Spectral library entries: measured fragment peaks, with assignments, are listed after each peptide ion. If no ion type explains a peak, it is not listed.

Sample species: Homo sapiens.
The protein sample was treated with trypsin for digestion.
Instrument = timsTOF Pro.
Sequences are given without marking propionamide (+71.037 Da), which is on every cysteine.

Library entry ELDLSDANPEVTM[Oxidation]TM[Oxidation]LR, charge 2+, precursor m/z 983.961
358.161	252	b3
536.288	135	y4
540.265	176	b5-H2O
558.273	109	b5
673.304	339	b6
683.318	155	y5
726.335	254	b7-H2O
744.339	500	b7
784.367	769	y6
858.383	569	b8
883.430	173	y7
1012.483	89	y8
1045.535	148	y9-CH4SO
1109.536	999	y9
1183.540	92	b11
1223.576	314	y10
Confidence: 0.99

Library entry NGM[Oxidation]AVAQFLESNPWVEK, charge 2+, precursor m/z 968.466
375.224	412	y3
561.299	494	y4
658.357	999	y5
772.398	789	y6
859.433	583	y7
959.465	465	prec-H2O++
959.950	573	prec-NH3++
988.479	521	y8
1101.557	871	y9
1248.616	521	y10
1447.717	917	y12
Confidence: 0.99